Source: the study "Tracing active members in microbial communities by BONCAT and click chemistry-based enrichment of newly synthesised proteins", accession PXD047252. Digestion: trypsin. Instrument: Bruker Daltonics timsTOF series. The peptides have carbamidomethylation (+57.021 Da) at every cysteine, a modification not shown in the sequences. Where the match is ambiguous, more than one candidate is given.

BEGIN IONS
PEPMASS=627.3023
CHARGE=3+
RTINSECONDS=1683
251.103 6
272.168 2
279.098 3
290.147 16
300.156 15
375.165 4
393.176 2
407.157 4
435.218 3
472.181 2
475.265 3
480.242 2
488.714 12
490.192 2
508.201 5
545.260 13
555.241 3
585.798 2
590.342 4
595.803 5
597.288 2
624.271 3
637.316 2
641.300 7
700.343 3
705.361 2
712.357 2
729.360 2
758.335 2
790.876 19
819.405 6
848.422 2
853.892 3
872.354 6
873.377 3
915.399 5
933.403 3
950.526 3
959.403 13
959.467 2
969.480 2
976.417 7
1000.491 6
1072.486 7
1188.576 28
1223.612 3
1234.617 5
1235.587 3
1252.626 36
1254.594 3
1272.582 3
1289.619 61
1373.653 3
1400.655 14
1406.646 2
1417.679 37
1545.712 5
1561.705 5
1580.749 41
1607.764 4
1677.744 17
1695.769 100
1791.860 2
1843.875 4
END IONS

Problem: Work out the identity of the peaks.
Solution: 251.103 [internal DY-CO], 279.098 [internal DY], 290.147 [y(2)+], 300.156 [b(3)+], 375.165 [internal YQT-H2O], 393.176 [internal YQT], 407.157 [internal DYQ], 488.714 [y(8)++], 508.201 [internal DYQT], 545.260 [y(9)++], 641.300 [y(5)-NH3+], 700.343 [y(12)-H2O++], 729.360 [y(6)+], 790.876 [y(13)++], 872.354 [y(7)-NH3+], 959.403 [y(8)-NH3+], 976.417 [y(8)+], 1072.486 [y(9)-NH3+], 1188.576 [y(10)+], 1272.582 [y(11)-NH3+], 1289.619 [y(11)+], 1400.655 [y(12)-NH3+], 1417.679 [y(12)+], 1580.749 [y(13)+], 1677.744 [y(14)-H2O+], 1695.769 [y(14)+]

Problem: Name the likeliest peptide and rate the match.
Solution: AIDYQTVISCAPRDDR (99%)

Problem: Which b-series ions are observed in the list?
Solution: b3.